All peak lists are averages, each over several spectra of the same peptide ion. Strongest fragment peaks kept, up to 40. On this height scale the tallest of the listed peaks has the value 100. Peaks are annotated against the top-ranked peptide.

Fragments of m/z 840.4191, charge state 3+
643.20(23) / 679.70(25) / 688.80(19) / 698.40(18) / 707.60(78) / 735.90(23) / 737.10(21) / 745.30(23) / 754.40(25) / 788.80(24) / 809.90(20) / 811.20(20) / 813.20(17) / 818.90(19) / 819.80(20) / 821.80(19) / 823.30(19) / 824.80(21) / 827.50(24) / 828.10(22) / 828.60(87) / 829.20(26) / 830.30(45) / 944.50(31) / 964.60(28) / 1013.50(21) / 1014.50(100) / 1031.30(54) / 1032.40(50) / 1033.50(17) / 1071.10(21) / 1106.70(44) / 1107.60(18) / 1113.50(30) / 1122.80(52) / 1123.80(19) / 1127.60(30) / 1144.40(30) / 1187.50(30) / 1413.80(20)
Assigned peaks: [(643.20, "y(4)"), (829.20, "y(5)"), (944.50, "y(6)"), (1031.30, "y(7)"), (1144.40, "y(8)"), (707.60, "y(11)++"), (1122.80, "y(18)++"), (1106.70, "b(9)"), (688.80, "b(12)++"), (745.30, "b(13)++"), (788.80, "b(14)++"), (1113.50, "b(18)++"), (1187.50, "b(19)++"), (811.20, "y(5)-H2O"), (698.40, "y(11)-H2O++"), (735.90, "b(13)-H2O++"), (1107.60, "b(9) M+1")]
Assignment: FQTFLKNNLPTAISDWWYM[Oxidation]K
P(correct): 99%
Mods: oxidation on M19; Chemical formula: C120H171N27O31S; Intensity explained: 44%; Bond coverage: 9 of 19; Protein: Flavin-containing monooxygenase 3 (Fmo3, Q9EQ76); Location: 239-258

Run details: The sample was sourced from Rattus norvegicus. Note that fragmentation was by CID. Low-resolution MS/MS; allow 0.5 m/z on fragment masses.